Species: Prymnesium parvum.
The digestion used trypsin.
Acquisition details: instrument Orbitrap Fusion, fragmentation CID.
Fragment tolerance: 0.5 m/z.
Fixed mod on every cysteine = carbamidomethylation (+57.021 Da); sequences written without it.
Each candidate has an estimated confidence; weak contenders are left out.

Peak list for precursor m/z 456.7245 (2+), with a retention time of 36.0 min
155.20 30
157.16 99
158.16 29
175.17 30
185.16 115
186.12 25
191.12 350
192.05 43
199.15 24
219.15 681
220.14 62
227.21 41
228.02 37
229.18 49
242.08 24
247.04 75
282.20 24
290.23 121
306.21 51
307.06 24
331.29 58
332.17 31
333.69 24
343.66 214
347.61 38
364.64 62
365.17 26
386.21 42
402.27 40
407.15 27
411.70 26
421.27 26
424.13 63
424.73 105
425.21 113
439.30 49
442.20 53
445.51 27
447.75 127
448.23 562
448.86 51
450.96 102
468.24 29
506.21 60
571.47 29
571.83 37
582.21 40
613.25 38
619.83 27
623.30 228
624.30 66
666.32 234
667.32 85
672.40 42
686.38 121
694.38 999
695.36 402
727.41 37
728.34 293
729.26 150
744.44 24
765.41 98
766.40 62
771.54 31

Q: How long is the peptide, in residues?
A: 8 residues in total.

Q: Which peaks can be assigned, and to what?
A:
331.29 y3 +PSK
623.30 y5 +YE
694.38 y6 +A
765.41 y7 +A
219.15 b2 +FA
290.23 b3 +A
582.21 b5 +YE
766.40 b7 +PS
191.12 a2
425.21 a4
447.75 p-H2O++
624.30 y5 iso1
695.36 y6 iso1

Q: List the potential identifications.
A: FAAYEPSK (98%)

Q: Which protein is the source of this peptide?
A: PS II complex 12 kDa extrinsic protein (AB1Y20_003773, A0AB34J7H6), residues 50 to 57.

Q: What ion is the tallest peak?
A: m/z 694.38 is y6: the last 6 residues (AYEPSK), charge 1+.

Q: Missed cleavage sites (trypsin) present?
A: None.